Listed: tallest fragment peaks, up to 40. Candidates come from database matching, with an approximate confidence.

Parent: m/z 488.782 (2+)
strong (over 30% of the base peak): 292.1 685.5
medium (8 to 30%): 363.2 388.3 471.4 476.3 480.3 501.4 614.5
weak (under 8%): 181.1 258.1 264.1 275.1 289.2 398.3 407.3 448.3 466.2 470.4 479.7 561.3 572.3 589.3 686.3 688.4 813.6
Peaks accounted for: 289.2: y2 +NR | 388.3: y3 +V | 501.4: y4 +L | 614.5: y5 +L | 685.5: y6 +A | 407.3: y7++ +Q | 292.1: b2 +YQ | 363.2: b3 +A | 476.3: b4 +L | 589.3: b5 +L | 688.4: b6 +V | 275.1: b2-NH3 | 572.3: b5-NH3 | 448.3: a4 | 479.7: precursor-H2O++ | 686.3: y6 isotope
Potential peptides:
1. YQALLVNR - 99%
Elemental formula: C44H73N13O12
Intensity explained: 86%
Bonds covered: 6 of 7
From protein: Diaminopimelate decarboxylase (lysA, A0A0H3KCP4)
Species: Staphylococcus aureus
Measured neutral mass: 975.549 Da

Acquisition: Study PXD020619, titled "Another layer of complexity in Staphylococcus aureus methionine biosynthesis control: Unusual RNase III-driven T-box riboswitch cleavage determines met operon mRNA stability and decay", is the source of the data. organism=Staphylococcus aureus subsp. aureus str. Newman. Conditions of this sample: strain: Newman; material: cells; medium: chemically defined medium without methionine; treatment: methionine addition after methionine deprivation; dose: 10 mM methionine. enzyme=trypsin. Fragment masses are of low resolution, good to about 0.5 m/z.